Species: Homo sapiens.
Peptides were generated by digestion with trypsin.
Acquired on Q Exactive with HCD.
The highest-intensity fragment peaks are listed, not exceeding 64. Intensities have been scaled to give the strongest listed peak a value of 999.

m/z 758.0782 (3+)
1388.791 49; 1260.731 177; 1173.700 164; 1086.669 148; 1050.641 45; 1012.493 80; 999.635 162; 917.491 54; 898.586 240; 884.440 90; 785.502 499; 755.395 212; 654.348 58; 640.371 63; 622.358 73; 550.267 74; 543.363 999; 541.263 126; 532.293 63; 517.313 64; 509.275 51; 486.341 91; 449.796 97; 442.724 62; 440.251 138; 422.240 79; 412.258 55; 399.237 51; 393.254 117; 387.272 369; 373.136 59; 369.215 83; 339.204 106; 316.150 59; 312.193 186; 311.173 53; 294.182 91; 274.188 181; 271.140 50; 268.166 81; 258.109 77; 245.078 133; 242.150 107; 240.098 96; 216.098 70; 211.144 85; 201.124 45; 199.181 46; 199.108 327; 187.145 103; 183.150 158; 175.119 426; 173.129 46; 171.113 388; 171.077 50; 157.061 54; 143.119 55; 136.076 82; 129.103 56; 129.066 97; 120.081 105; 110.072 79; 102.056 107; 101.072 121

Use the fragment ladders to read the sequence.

The precursor ion at m/z 758.0782 carries charge 3+, so its neutral mass is 2271.213 Da.

The y series is read from the C-terminus and starts from water plus a proton (19.018):
y1 175.119: +156.101 = R
y2 274.188: +99.069 = V
y3 387.272: +113.084 = L/I
y4 486.341: +99.069 = V
y5 543.363: +57.022 = G
y? 785.502: +242.139 = a gap, perhaps E + L/I, or K + N
y? 898.586: +113.084 = L/I
y? 999.635: +101.049 = T
y? 1086.669: +87.034 = S
y? 1173.700: +87.031 = S
y? 1260.731: +87.031 = S
y? 1388.791: +128.060 = Q
End of the y ladder to MH+: 883.43 = a gap (residues unknown)

b ions, from the N-terminus, starting at a proton (1.007):
b2 199.108: +198.101 = a gap, perhaps P + T
b3 312.193: +113.085 = L/I
b4 369.215: +57.022 = G
b5 440.251: +71.036 = A
b7 640.371: +200.120 = a gap, perhaps L/I + S, or T + V
b8 755.395: +115.024 = D
b9 884.440: +129.045 = E
b10 1012.493: +128.053 = Q

Combined: <198.101>LGA<200.120>DEQSSSTL<242.139>GVLVR. These steps give only the mass of each gap. Any L could be I.

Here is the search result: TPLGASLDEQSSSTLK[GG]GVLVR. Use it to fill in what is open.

The gap of 198.101 is TP, calculated 198.100.
The gap of 200.120 is SL, calculated 200.116.
The gap of 242.139 is K[GG], calculated 242.138.
The whole peptide comes to 2271.207 Da, against 2271.213 measured.

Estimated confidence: 0.99
Explained peaks: Q immonium at 101.07, E immonium at 102.06, int. GA at 129.07, a2+ at 171.11, int. SL-CO at 173.13, y1+ at 175.12, int. PL-CO at 183.15, b2+ at 199.11, int. SL at 201.12, int. PL at 211.14, int. QS at 216.10, int. EQ-H2O at 240.10, int. LGA at 242.15, int. DE at 245.08, int. EQ at 258.11, int. PLG at 268.17, y2+ at 274.19, b3-H2O+ at 294.18, b3+ at 312.19, int. SLD at 316.15, int. PLGA at 339.20, b4+ at 369.22, int. DEQ at 373.14, y3+ at 387.27, y6++ at 393.25, int. K[GG]GV at 399.24, a5+ at 412.26, b5-H2O+ at 422.24, b5+ at 440.25, y7++ at 449.80, y4+ at 486.34, b6-H2O+ at 509.28, y5+ at 543.36, b7-H2O+ at 622.36, b7+ at 640.37, y18+++ at 654.35, b8+ at 755.40, y6+ at 785.50, b9+ at 884.44, y7+ at 898.59, y8+ at 999.64, b10+ at 1012.49, y9+ at 1086.67, y10+ at 1173.70, y11+ at 1260.73, y12+ at 1388.79